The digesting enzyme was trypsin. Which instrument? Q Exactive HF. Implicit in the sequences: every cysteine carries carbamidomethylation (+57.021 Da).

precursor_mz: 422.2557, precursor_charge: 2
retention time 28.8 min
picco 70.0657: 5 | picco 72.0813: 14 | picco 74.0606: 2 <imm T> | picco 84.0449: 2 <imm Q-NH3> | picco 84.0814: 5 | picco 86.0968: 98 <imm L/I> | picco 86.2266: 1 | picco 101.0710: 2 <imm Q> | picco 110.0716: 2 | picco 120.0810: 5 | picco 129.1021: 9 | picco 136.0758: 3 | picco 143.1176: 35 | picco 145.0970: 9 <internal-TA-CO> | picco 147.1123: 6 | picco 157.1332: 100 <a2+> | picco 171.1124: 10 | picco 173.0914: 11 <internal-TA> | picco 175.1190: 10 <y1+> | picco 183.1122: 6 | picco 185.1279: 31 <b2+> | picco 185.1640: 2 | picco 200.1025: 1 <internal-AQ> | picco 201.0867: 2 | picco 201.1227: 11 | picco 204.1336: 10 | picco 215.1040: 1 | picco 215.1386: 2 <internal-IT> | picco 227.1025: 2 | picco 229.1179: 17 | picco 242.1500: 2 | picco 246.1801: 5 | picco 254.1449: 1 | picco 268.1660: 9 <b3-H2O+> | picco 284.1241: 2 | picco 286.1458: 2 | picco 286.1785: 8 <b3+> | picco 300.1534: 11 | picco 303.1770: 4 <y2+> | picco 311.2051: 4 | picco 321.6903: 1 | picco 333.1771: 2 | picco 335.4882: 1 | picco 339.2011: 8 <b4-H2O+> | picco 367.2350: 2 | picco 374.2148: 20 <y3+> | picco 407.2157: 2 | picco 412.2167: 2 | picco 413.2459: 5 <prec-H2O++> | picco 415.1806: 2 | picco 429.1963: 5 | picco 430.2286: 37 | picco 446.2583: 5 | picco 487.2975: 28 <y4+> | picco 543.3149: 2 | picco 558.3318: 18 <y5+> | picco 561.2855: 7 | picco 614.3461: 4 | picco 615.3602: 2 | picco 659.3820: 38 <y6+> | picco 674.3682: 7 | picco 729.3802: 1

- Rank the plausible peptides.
  AITALAQR
Estimated confidence: confident, 99%